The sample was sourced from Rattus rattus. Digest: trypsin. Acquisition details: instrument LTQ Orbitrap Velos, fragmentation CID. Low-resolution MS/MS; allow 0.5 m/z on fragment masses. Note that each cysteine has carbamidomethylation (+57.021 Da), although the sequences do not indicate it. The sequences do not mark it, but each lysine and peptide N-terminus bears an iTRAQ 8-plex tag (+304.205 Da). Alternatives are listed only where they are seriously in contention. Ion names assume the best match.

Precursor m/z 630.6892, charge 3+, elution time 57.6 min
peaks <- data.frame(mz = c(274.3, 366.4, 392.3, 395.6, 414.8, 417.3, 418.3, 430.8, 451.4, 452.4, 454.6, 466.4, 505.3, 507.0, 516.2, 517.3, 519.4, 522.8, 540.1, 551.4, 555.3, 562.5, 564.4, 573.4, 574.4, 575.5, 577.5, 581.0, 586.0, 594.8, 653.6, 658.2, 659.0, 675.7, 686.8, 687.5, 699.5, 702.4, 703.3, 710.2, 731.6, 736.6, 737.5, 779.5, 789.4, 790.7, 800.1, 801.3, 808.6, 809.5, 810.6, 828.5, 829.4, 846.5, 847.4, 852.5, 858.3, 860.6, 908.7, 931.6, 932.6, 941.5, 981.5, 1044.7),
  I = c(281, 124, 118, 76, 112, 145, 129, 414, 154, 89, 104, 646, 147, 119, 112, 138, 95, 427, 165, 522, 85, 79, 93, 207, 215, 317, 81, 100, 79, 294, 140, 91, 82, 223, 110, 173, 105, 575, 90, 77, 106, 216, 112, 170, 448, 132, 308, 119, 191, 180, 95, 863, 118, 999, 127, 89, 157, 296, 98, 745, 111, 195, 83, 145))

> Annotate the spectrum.
  274.3 y2
  702.4 y6
  789.4 y7
  395.6 y7++
  846.5 y8
  505.3 b2
  731.6 b4
  860.6 b5
  430.8 b5++
  931.6 b6
  466.4 b6++
  1044.7 b7
  522.8 b7++
  551.4 b8++
  586.0 b9-H2O++
  800.1 b13-H2O++
  703.3 y6 iso1
  847.4 y8 iso1
  932.6 b6 iso1

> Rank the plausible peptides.
TVLLEALGSPSEDVR
Match confidence: 0.99
Runners-up: none found

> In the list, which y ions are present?
y2, y6, y7 and y8.